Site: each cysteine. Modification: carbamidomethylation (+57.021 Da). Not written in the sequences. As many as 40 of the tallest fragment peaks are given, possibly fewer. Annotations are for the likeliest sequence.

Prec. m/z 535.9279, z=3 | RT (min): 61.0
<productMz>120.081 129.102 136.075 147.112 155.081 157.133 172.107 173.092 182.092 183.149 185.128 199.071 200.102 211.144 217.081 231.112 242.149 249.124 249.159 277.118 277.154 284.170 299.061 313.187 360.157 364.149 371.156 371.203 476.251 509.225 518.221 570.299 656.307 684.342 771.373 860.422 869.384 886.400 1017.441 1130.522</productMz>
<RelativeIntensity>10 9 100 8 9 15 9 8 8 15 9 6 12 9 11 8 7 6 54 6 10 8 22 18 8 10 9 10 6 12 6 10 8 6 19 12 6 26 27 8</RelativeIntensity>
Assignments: 147.112 [y1 +K], 284.170 [y2 +H], 371.203 [y3 +S], 570.299 [y5 +AQ], 684.342 [y6 +N], 771.373 [y7 +S], 886.400 [y8 +D], 1017.441 [y9 +M], 509.225 [y9^2], 1130.522 [y10 +I], 277.154 [b2 +YL], 476.251 [b4 +QA], 129.102 [y1-H2O], 656.307 [y12-H2O^2], 249.159 [a2], 157.133 [internal-AI-CO], 172.107 [internal-QA-CO], 185.128 [internal-AI], 200.102 [internal-QA], 242.149 [internal-LQ], 313.187 [internal-LQA], 360.157 [internal-IMD], 136.075 [immonium Y]
What it could be: {"YLQAIMDSNAQSHK": "99%"}
Modifications: none | Molecular formula: C68H108N20O23S | Monoisotopic mass: 1604.7617 Da | Intensity explained: 71% | Bonds covered: 10 of 13 | From protein: Phosphatidylinositol-3,5-bisphosphate 3-phosphatase MTMR2 (Mtmr2, Q9Z2D1) | Protein's organism: Mus musculus | Order taken from the database: Y1-L2, Q3-A4, A10-Q11

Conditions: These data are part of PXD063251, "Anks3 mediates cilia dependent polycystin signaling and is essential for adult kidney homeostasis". The analysed material came from Mus musculus. Experimental condition: strain: Pkd1 flox/flox; Pax8rtTA; TetOCre; material: primary kidney cell culture; extract: anti-Anks3 immunoprecipitate, 75 kDa gel band. Proteolysis was carried out with trypsin. Mass spectrometer: Q Exactive Plus.